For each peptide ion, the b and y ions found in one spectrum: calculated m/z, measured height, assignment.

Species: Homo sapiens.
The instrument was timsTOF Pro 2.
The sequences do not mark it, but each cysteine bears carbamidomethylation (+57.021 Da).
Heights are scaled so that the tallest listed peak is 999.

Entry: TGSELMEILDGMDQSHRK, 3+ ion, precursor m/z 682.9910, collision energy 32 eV
479.730	302	y8²⁺
537.243	337	y9²⁺
593.785	372	y10²⁺
619.276	116	b6
650.327	558	y11²⁺
714.849	639	y12²⁺
748.318	999	b7
780.369	650	y13²⁺
836.911	604	y14²⁺
901.432	128	y7
958.452	314	y8
973.459	627	y17²⁺
1299.647	372	y11
1428.690	348	y12

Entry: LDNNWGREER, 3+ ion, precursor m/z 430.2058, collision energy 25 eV
304.162	338	y2
323.667	414	y5²⁺
416.707	52	y6²⁺
428.707	119	b7²⁺
433.204	310	y3
457.204	243	b4
473.728	287	y7²⁺
530.750	971	y8²⁺
557.749	147	b9²⁺
588.263	999	y9²⁺
643.283	155	b5
646.327	183	y5

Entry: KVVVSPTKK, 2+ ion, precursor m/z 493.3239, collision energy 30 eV
228.171	44	b2
275.208	121	y2
327.239	96	b3
376.255	69	y3
426.307	81	b4
473.308	586	y4
513.340	166	b5
560.340	637	y5
610.392	23	b6
659.409	579	y6
711.440	102	b7
758.477	999	y7
839.535	103	b8
857.545	387	y8

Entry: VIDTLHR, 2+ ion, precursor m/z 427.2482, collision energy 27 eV
312.178	458	y2
425.262	354	y3
526.310	458	y4
641.337	999	y5
754.421	278	y6

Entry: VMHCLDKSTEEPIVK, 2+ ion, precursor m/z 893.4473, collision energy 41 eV
456.318	999	y4
528.206	238	b4
585.361	309	y5
641.290	809	b5
756.317	856	b6
1030.578	238	y9
1330.577	547	b11
1418.720	476	y12
1639.782	309	b14

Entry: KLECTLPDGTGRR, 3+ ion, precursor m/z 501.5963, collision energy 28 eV
273.659	243	y5²⁺
331.220	106	y2
379.699	418	y7²⁺
436.241	481	y8²⁺
486.765	402	y9²⁺
546.311	164	y5
558.274	248	b10²⁺
566.780	439	y10²⁺
631.301	999	y11²⁺
632.307	264	b5
687.843	571	y12²⁺
745.391	248	b6
758.390	153	y7
871.474	53	y8
957.471	322	b8